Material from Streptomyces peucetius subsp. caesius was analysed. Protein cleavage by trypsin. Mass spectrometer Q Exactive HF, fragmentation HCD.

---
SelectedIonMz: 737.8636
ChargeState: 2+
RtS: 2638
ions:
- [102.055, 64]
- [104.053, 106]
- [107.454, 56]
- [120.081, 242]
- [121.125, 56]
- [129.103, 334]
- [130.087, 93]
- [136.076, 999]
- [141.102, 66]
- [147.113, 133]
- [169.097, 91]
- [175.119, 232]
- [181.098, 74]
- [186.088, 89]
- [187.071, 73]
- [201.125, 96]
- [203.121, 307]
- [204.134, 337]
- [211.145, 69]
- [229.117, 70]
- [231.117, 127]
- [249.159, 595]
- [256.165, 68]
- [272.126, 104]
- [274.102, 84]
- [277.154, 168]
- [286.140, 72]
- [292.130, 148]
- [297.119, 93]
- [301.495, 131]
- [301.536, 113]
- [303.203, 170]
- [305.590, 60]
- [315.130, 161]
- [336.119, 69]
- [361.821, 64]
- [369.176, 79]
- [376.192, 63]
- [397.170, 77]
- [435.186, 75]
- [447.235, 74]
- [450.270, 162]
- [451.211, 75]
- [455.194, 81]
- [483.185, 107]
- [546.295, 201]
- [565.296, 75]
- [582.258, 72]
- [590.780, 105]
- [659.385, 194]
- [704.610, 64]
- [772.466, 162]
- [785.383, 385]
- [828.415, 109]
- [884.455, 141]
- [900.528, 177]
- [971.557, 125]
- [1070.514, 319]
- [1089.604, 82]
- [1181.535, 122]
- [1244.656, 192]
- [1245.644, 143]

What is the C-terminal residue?
K, lysine.

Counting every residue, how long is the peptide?
The peptide has 13 residues.

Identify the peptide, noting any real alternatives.
LYQGEVGYDFVGK, 99%

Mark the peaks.
imm(Y) = 136.076, a2+ = 249.159, y7+ = 785.383, y2+ = 204.134, y1-H2O+ = 129.103, y10+ = 1070.514, imm(F) = 120.081, y3+ = 303.203, b2+ = 277.154, y4+ = 450.270, int QGE = 315.130, int YQ = 292.130, y8+ = 884.455, y1+ = 147.113, int GYDF = 483.185, y11-H2O++ = 590.780, int EV-CO = 201.125, y1-NH3+ = 130.087, int QGE-H2O = 297.119, int QG = 186.088, int VGYD = 435.186, y5+ = 565.296, int GE = 187.071, int GEV = 286.140, int EV = 229.117, int GYD = 336.119, imm(E) = 102.055